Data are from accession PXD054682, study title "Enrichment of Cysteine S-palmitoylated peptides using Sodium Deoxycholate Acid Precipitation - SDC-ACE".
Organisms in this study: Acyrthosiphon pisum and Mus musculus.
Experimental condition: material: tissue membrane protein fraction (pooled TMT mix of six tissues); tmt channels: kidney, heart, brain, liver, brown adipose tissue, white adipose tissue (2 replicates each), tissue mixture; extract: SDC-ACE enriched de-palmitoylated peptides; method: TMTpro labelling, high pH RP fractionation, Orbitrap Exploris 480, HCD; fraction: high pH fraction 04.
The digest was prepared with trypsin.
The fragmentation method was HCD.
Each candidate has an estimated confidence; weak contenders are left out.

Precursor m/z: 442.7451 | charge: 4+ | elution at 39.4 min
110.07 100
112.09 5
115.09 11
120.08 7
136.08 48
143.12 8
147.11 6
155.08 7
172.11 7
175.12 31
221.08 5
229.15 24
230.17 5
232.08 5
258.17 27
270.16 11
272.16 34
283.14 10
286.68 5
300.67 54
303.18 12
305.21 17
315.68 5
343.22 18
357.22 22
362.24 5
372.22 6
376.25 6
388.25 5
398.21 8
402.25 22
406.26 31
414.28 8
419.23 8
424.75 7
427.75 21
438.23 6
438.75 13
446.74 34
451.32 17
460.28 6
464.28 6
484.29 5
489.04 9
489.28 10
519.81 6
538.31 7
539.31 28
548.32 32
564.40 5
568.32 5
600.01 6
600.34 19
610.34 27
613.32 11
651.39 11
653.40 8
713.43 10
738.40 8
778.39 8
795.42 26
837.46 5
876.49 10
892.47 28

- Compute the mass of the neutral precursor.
  First m/z − 1.00728, then × 4: 1766.951 Da.

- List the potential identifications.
  (tmtpro)-THGLYPGQAHVQR
P(correct): 0.99

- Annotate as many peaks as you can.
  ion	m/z
immonium H	110.07
immonium R-NH3	112.09
immonium Y	136.08
int PG	155.08
y1	175.12
y4++	270.16
b2++	272.16
int PGQ	283.14
b3++	300.67
y2	303.18
whole tag	305.21
b4++	357.22
y7++	398.21
y3	402.25
b1	406.26
y8-NH3++	438.23
b5++	438.75
y8++	446.74
y4	539.31
b3	600.34
y5	610.34
b4	713.43
y6	738.40
y7-NH3	778.39
y7	795.42
b5	876.49
y8	892.47

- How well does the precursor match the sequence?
  Against the calculated m/z of 442.7448, the error is +0.7 ppm.

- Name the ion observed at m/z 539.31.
  m/z: 539.31 | Ion: y4 | Description: the last 4 residues (HVQR), charge 1+

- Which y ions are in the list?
  y1, y2, y3, y4, y5, y6, y7 and y8.